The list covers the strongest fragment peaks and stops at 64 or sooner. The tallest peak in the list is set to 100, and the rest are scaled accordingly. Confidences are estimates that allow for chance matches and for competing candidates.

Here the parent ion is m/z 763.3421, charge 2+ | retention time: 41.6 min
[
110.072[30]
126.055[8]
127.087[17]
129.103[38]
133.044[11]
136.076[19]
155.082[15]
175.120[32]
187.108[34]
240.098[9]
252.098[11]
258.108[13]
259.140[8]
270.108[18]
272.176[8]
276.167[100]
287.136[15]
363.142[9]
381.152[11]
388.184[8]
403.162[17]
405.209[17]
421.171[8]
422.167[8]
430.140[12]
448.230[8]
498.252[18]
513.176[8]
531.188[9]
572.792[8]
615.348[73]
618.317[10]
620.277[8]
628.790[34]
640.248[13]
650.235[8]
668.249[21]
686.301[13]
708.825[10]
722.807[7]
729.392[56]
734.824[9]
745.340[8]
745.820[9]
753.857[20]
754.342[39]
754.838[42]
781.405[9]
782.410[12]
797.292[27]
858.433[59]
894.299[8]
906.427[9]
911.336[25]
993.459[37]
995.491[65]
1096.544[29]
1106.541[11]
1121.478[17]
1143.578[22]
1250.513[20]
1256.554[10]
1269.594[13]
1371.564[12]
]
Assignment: GPDC[Carbamidomethyl]THENPLETR [0.99]
Modified residues: carbamidomethylation on C4
Elemental formula: C61H96N20O24S
Calculated monoisotopic mass: 1524.6627 Da
Bonds covered: 11 of 12
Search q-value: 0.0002
Protein's organism: Nematostella vectensis
Ions assigned:
- 175.120: y1
- 276.167: y2
- 405.209: y3
- 615.348: y5
- 729.392: y6
- 858.433: y7
- 995.491: y8
- 498.252: y8^2+
- 1096.544: y9
- 628.790: y10^2+
- 686.301: y11^2+
- 734.824: y12^2+
- 155.082: b2
- 270.108: b3
- 430.140: b4
- 531.188: b5
- 668.249: b6
- 797.292: b7
- 911.336: b8
- 1121.478: b10
- 1250.513: b11
- 259.140: y2-NH3
- 388.184: y3-NH3
- 620.277: y10-NH3^2+
- 252.098: b3-H2O
- 513.176: b5-H2O
- 650.235: b6-H2O
- 894.299: b8-NH3
- 127.087: a2
- 640.248: a6
- 754.342: parent-H2O^2+
- 363.142: int. HEN-H2O
- 381.152: int. HEN
- 110.072: imm H
- 133.044: imm C(cam)
- 754.838: parent-H2O^2+ isotope

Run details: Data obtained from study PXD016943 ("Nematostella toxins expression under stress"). The material is from Nematostella vectensis. Three female polyps per tube frozen in liquid nitrogen, lysed in 8 M urea/400 mM ammonium bicarbonate, centrifuged, BCA assay; 10 µg protein analysed by LC-MS/MS on Q Exactive Plus, label-free quantification, technical triplicates. The sample: material: whole polyps (3 females pooled); strain: North Carolina population; treatment: control (20 °C, normal conditions). Enzyme used for proteolysis: trypsin. Fragmentation was carried out by HCD.